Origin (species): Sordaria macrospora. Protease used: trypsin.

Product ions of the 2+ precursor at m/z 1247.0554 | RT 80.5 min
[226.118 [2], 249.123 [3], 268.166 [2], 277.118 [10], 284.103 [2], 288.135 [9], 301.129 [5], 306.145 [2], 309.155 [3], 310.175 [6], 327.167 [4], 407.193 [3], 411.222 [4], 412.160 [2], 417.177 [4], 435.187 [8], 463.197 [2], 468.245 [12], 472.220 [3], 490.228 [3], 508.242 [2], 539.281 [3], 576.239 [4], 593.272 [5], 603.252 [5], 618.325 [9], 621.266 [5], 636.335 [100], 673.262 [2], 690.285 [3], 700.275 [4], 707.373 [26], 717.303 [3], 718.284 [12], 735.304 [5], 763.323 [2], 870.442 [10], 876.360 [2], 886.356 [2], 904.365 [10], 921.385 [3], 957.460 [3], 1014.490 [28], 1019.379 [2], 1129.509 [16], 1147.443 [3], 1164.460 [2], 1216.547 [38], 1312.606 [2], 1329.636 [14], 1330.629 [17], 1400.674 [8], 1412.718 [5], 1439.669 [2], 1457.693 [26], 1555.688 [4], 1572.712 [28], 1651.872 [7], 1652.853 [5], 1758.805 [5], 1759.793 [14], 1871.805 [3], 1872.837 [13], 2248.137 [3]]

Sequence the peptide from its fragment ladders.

For precursor m/z 1247.0554 and charge 2+: neutral mass 2492.096 Da.

y series read C-terminus first; origin at water plus a proton (19.018):
y2 310.175: +291.157 = a gap, perhaps K + Y
y3 411.222: +101.047 = T
y4 468.245: +57.023 = G
y5 539.281: +71.036 = A
y6 636.335: +97.054 = P
y7 707.373: +71.038 = A
y8 870.442: +163.069 = Y
y9 957.460: +87.018 = S
y10 1014.490: +57.030 = G
y11 1129.509: +115.019 = D
y12 1216.547: +87.038 = S
y13 1329.636: +113.089 = L/I
y14 1400.674: +71.038 = A
y15 1457.693: +57.019 = G
y16 1572.712: +115.019 = D
y17 1758.805: +186.093 = W
y18 1872.837: +114.032 = N
Between the last y ion and the whole peptide (MH+): 620.27 = an unassigned stretch

b series, N-terminal residue first, counted from a proton (1.007):
b ion 306.145: +305.138 = an unassigned stretch
b ion 435.187: +129.042 = E
b ion 621.266: +186.079 = W
b ion 735.304: +114.038 = N
b ion 921.385: +186.081 = W
b ion 1164.460: +243.075 = a gap, perhaps D + Q, or E + N

Sequence with mass gaps: [305.138]EWNWDGALSDGSYAPAGT[291.157]. L = Leu or Ile.

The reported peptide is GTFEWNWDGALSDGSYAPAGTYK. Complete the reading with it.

GTF accounts for the 305.138 gap (calc. 305.138).
YK accounts for the 291.157 gap (calc. 291.158).
Its calculated mass is 2492.092 Da, and the precursor gives 2492.096.

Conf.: near certain, 99%
Annotation: internal PAG at 226.118, internal TF at 249.123, internal FE at 277.118, b3-H2O at 288.135, internal WN at 301.129, b3 at 306.145, y2 at 310.175, internal PAGT at 327.167, a4 at 407.193, y3 at 411.222, b4-H2O at 417.177, b4 at 435.187, internal FEW at 463.197, y4 at 468.245, internal PAGTY at 490.228, y5 at 539.281, a5 at 593.272, b5-H2O at 603.252, y6-H2O at 618.325, b5 at 621.266, y6 at 636.335, y7 at 707.373, b6-H2O at 717.303, b6-NH3 at 718.284, b6 at 735.304, y8 at 870.442, b7-NH3 at 904.365, b7 at 921.385, y9 at 957.460, y10 at 1014.490, b8-NH3 at 1019.379, y11 at 1129.509, b10-NH3 at 1147.443, b10 at 1164.460, y12 at 1216.547, y13-NH3 at 1312.606, y13 at 1329.636, y13 M+1 at 1330.629, y14 at 1400.674, y15-H2O at 1439.669, y15 at 1457.693, y16-NH3 at 1555.688, y16 at 1572.712, y17 at 1758.805, y18 at 1872.837